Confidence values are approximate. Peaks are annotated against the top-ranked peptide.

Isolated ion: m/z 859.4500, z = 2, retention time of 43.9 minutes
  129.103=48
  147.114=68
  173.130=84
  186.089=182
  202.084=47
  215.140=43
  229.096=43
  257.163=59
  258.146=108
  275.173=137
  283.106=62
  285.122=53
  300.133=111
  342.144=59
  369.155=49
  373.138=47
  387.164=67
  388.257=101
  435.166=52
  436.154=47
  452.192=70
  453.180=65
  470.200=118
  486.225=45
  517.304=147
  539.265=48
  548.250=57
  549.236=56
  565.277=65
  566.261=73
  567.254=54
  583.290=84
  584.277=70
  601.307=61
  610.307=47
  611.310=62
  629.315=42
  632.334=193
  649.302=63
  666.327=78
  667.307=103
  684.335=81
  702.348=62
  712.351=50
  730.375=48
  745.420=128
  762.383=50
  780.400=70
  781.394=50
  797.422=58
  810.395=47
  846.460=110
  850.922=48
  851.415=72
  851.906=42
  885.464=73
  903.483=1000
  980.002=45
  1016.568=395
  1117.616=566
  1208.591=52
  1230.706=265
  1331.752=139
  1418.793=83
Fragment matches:
- y1, 147.11
- y2, 275.17
- y3, 388.26
- y4, 517.30
- y5, 632.33
- y6, 745.42
- y7, 846.46
- y8, 903.48
- y9, 1016.57
- y10, 1117.62
- y11, 1230.71
- y12, 1331.75
- y13, 1418.79
- b2, 186.09
- b3, 300.13
- b4, 387.16
- b6, 601.31
- b7, 702.35
- y1-H2O, 129.10
- y2-H2O, 257.16
- y2-NH3, 258.15
- y8-H2O, 885.46
- b3-NH3, 283.11
- b4-H2O, 369.16
- b5-H2O, 470.20
- b6-H2O, 583.29
- b6-NH3, 584.28
- b7-H2O, 684.34
- b8-H2O, 797.42
- internal-NS, 202.08
- internal-TL, 215.14
- internal-NN, 229.10
- internal-DEIQ, 486.23
Peptide call: ANNSTLTIGTIDEIQK, 0.90
Mods: none; Monoisotopic mass: 1716.8894 Da; Error: -2.3 ppm; Intensity explained: 73%; From protein: DNA damage-binding protein 1 (DDB1, Q16531); Residues: 694-709; Protein's organism: Homo sapiens; Neutral mass: 1716.885 Da

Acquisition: Taxon: Homo sapiens. For these spectra the fragmentation method was HCD.